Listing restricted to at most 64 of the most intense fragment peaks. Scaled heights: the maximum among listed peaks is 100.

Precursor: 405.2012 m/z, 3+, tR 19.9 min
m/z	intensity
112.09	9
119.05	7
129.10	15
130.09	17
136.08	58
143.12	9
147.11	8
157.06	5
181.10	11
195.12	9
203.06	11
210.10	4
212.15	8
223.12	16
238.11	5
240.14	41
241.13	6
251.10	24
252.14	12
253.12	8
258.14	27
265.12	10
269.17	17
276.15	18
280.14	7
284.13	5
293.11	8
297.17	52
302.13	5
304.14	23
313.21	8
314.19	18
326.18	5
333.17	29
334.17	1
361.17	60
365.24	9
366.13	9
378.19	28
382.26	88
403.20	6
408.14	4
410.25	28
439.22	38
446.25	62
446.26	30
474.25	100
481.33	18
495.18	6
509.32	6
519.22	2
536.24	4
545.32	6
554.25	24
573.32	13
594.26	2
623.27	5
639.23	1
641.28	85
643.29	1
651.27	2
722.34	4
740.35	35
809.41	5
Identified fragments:
474.25 b4
641.28 y5
361.17 b3
136.08 imm Y
297.17 b3-CH4SO
240.14 b2-CH4SO
439.22 y3
740.35 y6
446.26 a4
333.17 a3
410.25 b4-CH4SO
258.14 y2-H2O
554.25 y4
304.14 b2
276.15 y2
130.09 y1-NH3
129.10 y1-H2O
573.32 b5
203.06 int SD
265.12 int YE-CO
112.09 imm R-NH3
366.13 int SDY
147.11 y1
293.11 int YE
495.18 int SDYE
545.32 a5
509.32 b5-CH4SO
623.27 y5-H2O
284.13 int VSD-H2O
302.13 int VSD
408.14 int DYE
536.24 y4-H2O
722.34 y6-H2O
Peptide call: RM(+15.99)GIVSDYEK (almost certain, 99%)
Modifications: oxidation on M2
Molecular formula: C51H84N14O18S
Precursor error: +0.7 ppm
Matched intensity: 66%
Cleavages seen: 8 of 9
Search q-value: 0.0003
From protein: Ubiquitin-like modifier-activating enzyme 5 (UBA5, Q9GZZ9)
Protein positions: 61-70
Taxon: Homo sapiens
Observed mass: 1212.582 Da

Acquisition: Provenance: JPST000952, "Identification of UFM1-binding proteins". Sample organism: Homo sapiens. Experimental condition: strain: HEK293T; material: cells; treatment: FLAG-His-UFM1 delta C2 (conjugatable); extract: pull-down of UFM1-binding proteins under denaturing conditions, SDS-PAGE gel bands. Digest: trypsin. For these measurements the instrument was TripleTOF 5600.